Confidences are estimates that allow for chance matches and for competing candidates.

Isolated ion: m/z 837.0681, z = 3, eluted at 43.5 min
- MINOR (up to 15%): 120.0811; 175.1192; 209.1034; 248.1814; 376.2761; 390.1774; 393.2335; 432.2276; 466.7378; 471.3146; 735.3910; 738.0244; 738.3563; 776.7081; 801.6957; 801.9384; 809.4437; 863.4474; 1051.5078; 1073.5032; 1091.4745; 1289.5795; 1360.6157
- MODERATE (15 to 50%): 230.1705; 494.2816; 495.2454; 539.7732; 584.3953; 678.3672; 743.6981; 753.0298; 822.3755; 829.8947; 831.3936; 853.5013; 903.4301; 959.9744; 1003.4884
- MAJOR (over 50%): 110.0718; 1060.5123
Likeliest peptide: [TMT6plex]-YTPSGQSGAAASESLFISNHAY plus a sodium ion in place of a proton (+21.982 Da), site not determined 40%
Assignments: immonium H = 110.0718, immonium F = 120.0811, int HA = 209.1034, cleaved tag = 230.1705, y3 = 390.1774, b1 = 393.2335, b2 = 494.2816, b4 = 678.3672, b5 = 735.3910, p-NH3 3+ = 831.3936, b6 = 863.4474, y11 = 1289.5795, y12 = 1360.6157

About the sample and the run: The biological material was derived from Rattus norvegicus. The sample: material: adenohypophysis; multiplexed conditions: negative control and GnRH (gonadorelin) treated. Peptides were generated by digestion with trypsin. These are HCD spectra acquired on Q Exactive HF.